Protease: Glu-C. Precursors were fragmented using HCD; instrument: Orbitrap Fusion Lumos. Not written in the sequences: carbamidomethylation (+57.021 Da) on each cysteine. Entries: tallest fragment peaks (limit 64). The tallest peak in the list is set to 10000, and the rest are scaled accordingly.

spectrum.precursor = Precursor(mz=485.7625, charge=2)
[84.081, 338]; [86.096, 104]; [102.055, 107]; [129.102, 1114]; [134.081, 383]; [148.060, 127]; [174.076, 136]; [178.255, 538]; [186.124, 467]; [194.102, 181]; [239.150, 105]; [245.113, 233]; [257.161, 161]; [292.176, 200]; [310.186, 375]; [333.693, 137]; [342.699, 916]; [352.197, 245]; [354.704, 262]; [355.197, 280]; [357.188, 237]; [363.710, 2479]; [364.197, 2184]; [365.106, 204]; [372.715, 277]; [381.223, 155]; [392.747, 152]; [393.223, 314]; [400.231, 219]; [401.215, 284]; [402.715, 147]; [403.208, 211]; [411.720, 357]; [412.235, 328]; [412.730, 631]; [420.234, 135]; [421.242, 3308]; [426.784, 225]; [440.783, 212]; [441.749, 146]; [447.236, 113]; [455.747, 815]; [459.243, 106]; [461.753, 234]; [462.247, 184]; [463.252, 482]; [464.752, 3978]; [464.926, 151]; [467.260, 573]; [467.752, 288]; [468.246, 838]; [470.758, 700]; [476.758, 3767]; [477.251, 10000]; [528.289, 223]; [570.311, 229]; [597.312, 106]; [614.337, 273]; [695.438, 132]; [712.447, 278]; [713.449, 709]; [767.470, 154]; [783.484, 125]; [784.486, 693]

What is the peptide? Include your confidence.
(ac)-ASRGRRPE (99%)

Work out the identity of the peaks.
[(102.055, "Imm-E"), (148.060, "y1"), (245.113, "y2"), (354.704, "b6-H2O^2+"), (355.197, "b6-NH3^2+"), (357.188, "b3"), (363.710, "b6^2+"), (401.215, "y3"), (412.235, "b7^2+"), (420.234, "y7-H2O^2+"), (476.758, "precursor-H2O^2+"), (477.251, "precursor-NH3^2+"), (570.311, "b5"), (597.312, "y5-NH3"), (614.337, "y5")]

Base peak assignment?
m/z: 477.251 | Ion: precursor-NH3^2+ | Description: the whole peptide after loss of ammonia

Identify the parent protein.
18S rRNA (guanine-N(7))-methyltransferase (BUD23, O43709), residues 2 to 9.

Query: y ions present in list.
y1, y2, y3 and y5.

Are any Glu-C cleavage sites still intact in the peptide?
It has none.